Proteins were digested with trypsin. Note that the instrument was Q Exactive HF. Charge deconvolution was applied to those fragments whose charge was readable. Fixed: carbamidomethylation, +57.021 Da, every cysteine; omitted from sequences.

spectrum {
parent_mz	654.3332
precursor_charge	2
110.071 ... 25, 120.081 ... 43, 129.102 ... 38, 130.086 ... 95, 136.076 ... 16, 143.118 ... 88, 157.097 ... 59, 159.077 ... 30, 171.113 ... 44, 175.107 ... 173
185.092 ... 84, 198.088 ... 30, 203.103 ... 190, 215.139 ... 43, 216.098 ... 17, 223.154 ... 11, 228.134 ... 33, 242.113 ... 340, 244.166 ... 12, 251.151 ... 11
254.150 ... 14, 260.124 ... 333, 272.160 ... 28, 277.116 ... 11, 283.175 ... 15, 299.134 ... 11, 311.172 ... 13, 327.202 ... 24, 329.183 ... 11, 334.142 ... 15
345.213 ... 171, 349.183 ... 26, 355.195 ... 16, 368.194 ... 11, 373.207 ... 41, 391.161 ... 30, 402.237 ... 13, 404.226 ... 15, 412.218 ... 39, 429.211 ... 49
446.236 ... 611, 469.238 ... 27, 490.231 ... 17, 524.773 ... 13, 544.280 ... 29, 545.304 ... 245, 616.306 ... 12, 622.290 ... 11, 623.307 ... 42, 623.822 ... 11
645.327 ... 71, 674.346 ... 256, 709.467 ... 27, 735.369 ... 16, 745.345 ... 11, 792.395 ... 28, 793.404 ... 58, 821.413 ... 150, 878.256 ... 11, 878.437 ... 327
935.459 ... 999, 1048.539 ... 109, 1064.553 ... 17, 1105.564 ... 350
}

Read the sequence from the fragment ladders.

Precursor m/z 654.3332, charge 2+, neutral mass 1306.652 Da.

y ladder, starting at 19.018 for water plus a proton, read from the C-terminus:
y? 349.183: +330.165 = residues left unassigned
y? 446.236: +97.053 = P
y? 545.304: +99.068 = V
y? 674.346: +129.042 = E
y? 821.413: +147.067 = F
y? 878.437: +57.024 = G
y? 935.459: +57.022 = G
y? 1048.539: +113.080 = L/I
y? 1105.564: +57.025 = G
From the last y ion to the whole peptide (MH+): 202.10 = a gap that fits A + M, or T + T (order open)

With a proton (1.007) as the starting point, the b ladder from the N-terminus reads:
b2 203.103: +202.096 = a gap that fits A + M, or T + T (order open)
b3 260.124: +57.021 = G
b4 373.207: +113.083 = L/I

These singly charged ions give only part of the sequence: (202.096 Da)GLGGFEVP(330.165 Da). Read L as L or I.

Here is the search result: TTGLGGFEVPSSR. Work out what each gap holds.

202.096: TT, 202.095 by calculation
330.165: SSR, 330.165 by calculation
The peptide's calculated mass is 1306.652 Da.

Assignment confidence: 0.99
Fragment ions: 935.459 is y9+; 446.236 is y4+; 1105.564 is y11+; 242.113 is b3-H2O+; 260.124 is b3+; 878.437 is y8+; 674.346 is y6+; 545.304 is y5+; 203.103 is b2+; 175.107 is a2+; 345.213 is a4+; 821.413 is y7+; 1048.539 is y10+; 143.118 is int(GL-CO); 185.092 is b2-H2O+; 645.327 is parent-H2O++; 429.211 is y4-NH3+; 171.113 is int(GL); 120.081 is immonium F; 373.207 is b4+; 412.218 is b5-H2O+; 228.134 is int(GLG); 391.161 is int(GGFE); 159.077 is int(TG); 544.280 is y11-H2O++; 272.160 is int(TGL); 469.238 is b6-H2O+; 349.183 is y3+; 355.195 is b4-H2O+; 334.142 is int(GFE); 254.150 is int(TGL-H2O); 524.773 is y10++; 616.306 is b7-H2O+; 277.116 is int(FE); 745.345 is b8-H2O+; 329.183 is int(TGLG)